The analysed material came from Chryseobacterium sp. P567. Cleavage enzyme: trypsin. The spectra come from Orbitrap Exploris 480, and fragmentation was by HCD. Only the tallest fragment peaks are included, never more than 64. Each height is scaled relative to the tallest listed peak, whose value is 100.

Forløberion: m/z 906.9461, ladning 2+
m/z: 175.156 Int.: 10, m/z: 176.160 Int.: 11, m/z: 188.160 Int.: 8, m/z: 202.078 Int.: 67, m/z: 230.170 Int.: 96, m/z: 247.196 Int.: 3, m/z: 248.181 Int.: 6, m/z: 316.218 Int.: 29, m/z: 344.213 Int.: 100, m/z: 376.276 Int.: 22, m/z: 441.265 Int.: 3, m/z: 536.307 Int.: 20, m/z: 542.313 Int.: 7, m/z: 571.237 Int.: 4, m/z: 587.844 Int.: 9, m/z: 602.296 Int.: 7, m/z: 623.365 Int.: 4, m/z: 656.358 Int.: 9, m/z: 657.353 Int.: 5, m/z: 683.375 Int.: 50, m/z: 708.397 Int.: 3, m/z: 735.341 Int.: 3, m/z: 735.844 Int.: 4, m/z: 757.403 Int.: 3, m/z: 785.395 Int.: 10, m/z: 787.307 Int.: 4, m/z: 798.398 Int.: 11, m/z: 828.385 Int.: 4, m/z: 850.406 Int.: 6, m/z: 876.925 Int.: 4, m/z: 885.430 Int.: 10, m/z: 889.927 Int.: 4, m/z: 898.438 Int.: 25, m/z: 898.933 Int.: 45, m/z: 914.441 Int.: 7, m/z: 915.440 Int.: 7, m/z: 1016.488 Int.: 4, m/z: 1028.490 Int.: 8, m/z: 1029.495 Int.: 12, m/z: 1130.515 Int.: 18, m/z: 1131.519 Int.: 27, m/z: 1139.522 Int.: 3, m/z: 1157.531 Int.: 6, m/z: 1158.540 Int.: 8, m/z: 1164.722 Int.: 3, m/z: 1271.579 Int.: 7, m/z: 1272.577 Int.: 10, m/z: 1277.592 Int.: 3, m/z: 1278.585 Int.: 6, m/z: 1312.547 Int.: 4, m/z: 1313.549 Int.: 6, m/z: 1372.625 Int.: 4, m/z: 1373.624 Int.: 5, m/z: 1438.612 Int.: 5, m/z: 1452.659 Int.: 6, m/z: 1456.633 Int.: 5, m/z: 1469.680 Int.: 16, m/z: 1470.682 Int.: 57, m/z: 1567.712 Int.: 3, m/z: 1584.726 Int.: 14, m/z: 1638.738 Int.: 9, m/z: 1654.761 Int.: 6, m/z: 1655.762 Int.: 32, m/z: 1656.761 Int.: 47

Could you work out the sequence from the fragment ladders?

From precursor m/z 906.9461 and charge 2+, the neutral mass comes to 1811.878 Da.

The y-ion series, read from the C-terminus, with a start of 19.018 (water plus a proton):
y1 376.276: +357.258 = K(+229.16)
y2 536.307: +160.031 = C(+57.02)
y3 683.375: +147.068 = F
y4 798.398: +115.023 = D
y6 1028.490: +230.092 = possibly E + T, or M + V
y7 1157.531: +129.041 = E
y8 1271.579: +114.048 = N
y9 1372.625: +101.046 = T
y10 1469.680: +97.055 = P
Remainder from the last y ion to MH+: 343.20 = N with the terminal +229.16

Stepping through the b ions from the N-terminus, beginning from a proton (1.007):
b1 344.213: +343.206 = N with the terminal +229.16
b2 441.265: +97.052 = P
b3 542.313: +101.048 = T
b4 656.358: +114.045 = N
b5 785.395: +129.037 = E
b6 914.441: +129.046 = E
b8 1130.515: +216.074 = possibly D + T, or E + S
b9 1277.592: +147.077 = F
From the end of the b ladder to the whole peptide (MH+, less water): 517.28 = possibly C(+57.02) + K(+229.16)

Given the precursor mass, the b ion at 914.441 and the y ion at 798.398 break bonds that are 101.05 apart: T

We match the spectrum to [TMT6plex]-NPTNEETDFC[Carbamidomethyl]K[TMT6plex], calculated mass 1811.877 Da.

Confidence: 99%
Fragment matches: {"cleaved tag": 230.170, "a1": 316.218, "b1": 344.213, "y1": 376.276, "b2": 441.265, "y2": 536.307, "b3": 542.313, "internal-PTNEE": 571.237, "b4": 656.358, "y3": 683.375, "y10²⁺": 735.341, "y10²⁺ 13C": 735.844, "a5": 757.403, "b5": 785.395, "y4": 798.398, "p-NH3²⁺": 898.438, "p-NH3²⁺ 13C": 898.933, "b6": 914.441, "b6 13C": 915.440, "y6": 1028.490, "b8": 1130.515, "y7-H2O": 1139.522, "y7": 1157.531, "y7 13C": 1158.540, "y8": 1271.579, "y8 13C": 1272.577, "b9": 1277.592, "y9": 1372.625, "y9 13C": 1373.624, "y10-NH3": 1452.659, "y10": 1469.680}